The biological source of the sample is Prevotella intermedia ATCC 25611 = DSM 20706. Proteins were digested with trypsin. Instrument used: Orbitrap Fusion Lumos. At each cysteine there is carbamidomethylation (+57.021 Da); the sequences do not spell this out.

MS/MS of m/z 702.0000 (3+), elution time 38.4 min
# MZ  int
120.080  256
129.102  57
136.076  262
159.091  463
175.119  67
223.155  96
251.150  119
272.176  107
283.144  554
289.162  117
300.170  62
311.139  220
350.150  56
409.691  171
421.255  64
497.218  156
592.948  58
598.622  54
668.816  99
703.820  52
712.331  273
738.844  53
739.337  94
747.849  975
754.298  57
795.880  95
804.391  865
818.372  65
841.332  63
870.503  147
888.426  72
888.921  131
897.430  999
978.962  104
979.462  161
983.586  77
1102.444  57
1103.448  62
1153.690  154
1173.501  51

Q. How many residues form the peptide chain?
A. A total of 16 residues.

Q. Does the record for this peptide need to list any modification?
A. No modifications to list.

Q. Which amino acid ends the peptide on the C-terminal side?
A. The residue is arginine (R).

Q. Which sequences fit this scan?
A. FYWLASFQKDDREENR
Reliability: near certain

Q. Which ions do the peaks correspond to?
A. y1+ = 175.119, y2+ = 289.162, y6+ = 818.372, y6++ = 409.691, y10++ = 668.816, y11++ = 712.331, y12++ = 747.849, y13++ = 804.391, y14++ = 897.430, y14+++ = 598.622, y15++ = 978.962, b2+ = 311.139, b3+ = 497.218, y11-NH3++ = 703.820, y12-H2O++ = 738.844, y12-NH3++ = 739.337, y13-NH3++ = 795.880, y14-H2O++ = 888.426, y14-NH3++ = 888.921, a2+ = 283.144, int. WL-CO = 272.176, int. WL = 300.170, int. YW = 350.150, F immonium = 120.080, Y immonium = 136.076, W immonium = 159.091, y15++ iso1 = 979.462